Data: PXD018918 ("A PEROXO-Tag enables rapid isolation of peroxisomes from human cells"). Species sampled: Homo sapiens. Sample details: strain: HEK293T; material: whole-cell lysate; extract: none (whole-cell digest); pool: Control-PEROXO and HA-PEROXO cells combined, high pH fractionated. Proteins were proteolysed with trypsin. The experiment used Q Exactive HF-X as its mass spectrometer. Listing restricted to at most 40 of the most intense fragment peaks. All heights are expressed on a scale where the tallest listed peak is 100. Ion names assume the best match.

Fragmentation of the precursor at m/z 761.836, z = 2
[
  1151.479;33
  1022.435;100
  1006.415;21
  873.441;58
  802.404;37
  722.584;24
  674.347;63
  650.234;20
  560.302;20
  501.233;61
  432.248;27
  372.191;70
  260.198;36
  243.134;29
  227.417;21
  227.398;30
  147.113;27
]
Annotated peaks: 147.113 is y1; 260.198 is y2; 432.248 is y4; 560.302 is y5; 674.347 is y6; 802.404 is y7; 873.441 is y8; 1022.435 is y9; 1151.479 is y10; 372.191 is b3; 501.233 is b4; 650.234 is b5; 243.134 is LE internal
Candidates, best first:
1. (-17.03)-QFLEC(+45.99)AQNQGDIK: near certain
Elemental formula: C64H99N17O22S2
Calculated mass: 1521.6592 Da
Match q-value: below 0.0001
Measured neutral mass: 1521.657 Da